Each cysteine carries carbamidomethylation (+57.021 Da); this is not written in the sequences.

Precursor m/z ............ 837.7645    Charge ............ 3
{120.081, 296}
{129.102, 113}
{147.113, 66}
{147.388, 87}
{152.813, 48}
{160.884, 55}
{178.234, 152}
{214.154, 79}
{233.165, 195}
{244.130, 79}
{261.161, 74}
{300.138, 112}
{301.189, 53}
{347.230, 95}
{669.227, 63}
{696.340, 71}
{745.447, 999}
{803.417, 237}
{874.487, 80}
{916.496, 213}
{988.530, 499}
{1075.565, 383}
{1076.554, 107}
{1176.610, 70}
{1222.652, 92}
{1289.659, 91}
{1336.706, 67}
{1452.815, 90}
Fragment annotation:
- y1 +K, 147.113
- y3 +SI, 347.230
- y7, 745.447
- y8 +E, 874.487
- y9 +N, 988.530
- y10 +S, 1075.565
- b2 +IF, 261.161
- b7, 803.417
- b8 +L, 916.496
- b12, 1289.659
- y1-18, 129.102
- b4-17^2, 244.130
- a2, 233.165
- int(PMA), 300.138
- immonium F, 120.081
Candidate sequences:
* IFDKPMALTSANFSNEPSTLSIK, 0.90
Calculated mass: 2510.2727 Da
Mass error: -0.4 ppm
Backbone bonds with an ion: 10 of 22
Source protein: Threonylcarbamoyl-AMP synthase (LOC113502768, A0A7E5WJD8)
Residues: 159-181
Protein's organism: Trichoplusia ni
Measured neutral mass: 2510.272 Da
Order not fixed by the main ion series: I1-F2, D3-A7, T9-N12, P17-L20, S21-I22

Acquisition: The study's record names Spodoptera frugiperda and Trichoplusia ni. Sample details: strain: High Five; material: cells; extract: tryptic peptides, high pH reversed-phase prefractionated; method: MaxQuant Andromeda peak list, HCD FTMS. Proteolysis was carried out with trypsin. These are deconvoluted peaks, so an ion of higher charge, the precursor included, can appear at its 1+ m/z.